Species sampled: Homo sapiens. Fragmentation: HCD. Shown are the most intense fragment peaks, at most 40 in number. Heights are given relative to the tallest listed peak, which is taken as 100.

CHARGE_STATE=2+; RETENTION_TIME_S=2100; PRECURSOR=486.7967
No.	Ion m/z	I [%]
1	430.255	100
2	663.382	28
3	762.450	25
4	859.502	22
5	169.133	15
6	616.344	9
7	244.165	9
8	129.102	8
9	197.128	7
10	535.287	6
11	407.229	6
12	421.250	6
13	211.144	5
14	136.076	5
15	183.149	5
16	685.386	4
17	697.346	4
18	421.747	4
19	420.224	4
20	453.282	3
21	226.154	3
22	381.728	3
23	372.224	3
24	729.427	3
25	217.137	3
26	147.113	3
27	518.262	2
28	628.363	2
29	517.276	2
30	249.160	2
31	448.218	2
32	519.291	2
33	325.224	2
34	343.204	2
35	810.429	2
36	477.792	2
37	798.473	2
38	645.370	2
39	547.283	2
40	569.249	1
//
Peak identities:
y1-H2O	129.102
Imm-Y	136.076
y1	147.113
PV-CO internal	169.133
a2	183.149
PV internal	197.128
b2	211.144
y2-H2O	226.154
y2	244.165
PVK internal	325.224
y6++	381.728
y3	407.229
KQY internal	420.224
y7-NH3++	421.747
y7++	430.255
PVKQ internal	453.282
precursor-H2O++	477.792
y4-H2O	517.276
y4-NH3	518.262
VKQY internal	519.291
y4	535.287
PVKQY internal	616.344
y5	663.382
b6	729.427
y6	762.450
y7	859.502
Candidate peptides: {"IPVKQYPK": "99%"}
PTMs: none | Elemental formula: C47H77N11O11 | Calculated monoisotopic mass: 971.5804 Da | Intensity explained: 89% | Observed mass: 971.579 Da